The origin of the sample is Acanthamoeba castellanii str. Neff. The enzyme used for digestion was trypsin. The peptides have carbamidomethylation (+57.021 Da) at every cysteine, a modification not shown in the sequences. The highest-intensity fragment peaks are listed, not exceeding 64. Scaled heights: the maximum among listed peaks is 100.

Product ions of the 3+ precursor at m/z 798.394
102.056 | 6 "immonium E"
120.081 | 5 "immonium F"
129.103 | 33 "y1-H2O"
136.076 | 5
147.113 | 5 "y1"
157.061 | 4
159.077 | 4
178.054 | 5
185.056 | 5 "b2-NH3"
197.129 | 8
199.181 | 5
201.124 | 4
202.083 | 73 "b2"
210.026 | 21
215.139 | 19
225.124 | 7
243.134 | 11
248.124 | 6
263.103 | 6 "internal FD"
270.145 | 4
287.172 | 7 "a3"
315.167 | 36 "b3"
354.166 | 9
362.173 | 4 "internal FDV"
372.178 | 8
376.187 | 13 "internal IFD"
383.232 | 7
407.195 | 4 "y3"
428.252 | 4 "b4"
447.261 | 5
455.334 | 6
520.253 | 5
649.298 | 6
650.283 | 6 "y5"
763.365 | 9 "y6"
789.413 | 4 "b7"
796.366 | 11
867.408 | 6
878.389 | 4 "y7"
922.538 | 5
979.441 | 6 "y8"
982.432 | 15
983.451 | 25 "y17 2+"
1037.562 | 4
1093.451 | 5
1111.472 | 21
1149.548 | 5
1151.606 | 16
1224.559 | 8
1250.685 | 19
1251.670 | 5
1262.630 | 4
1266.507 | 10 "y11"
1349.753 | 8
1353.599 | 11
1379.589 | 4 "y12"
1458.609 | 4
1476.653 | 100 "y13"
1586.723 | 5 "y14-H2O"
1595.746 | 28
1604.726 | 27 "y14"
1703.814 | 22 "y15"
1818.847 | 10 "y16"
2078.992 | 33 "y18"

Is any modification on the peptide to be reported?
No, none to report.

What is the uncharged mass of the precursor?
From (m/z − 1.00728) × 3 we get 2392.160 Da.

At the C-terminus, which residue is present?
It is lysine (K).

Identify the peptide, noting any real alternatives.
SNIIFDVKPLGDDTDLNEMEK
Probability: 90%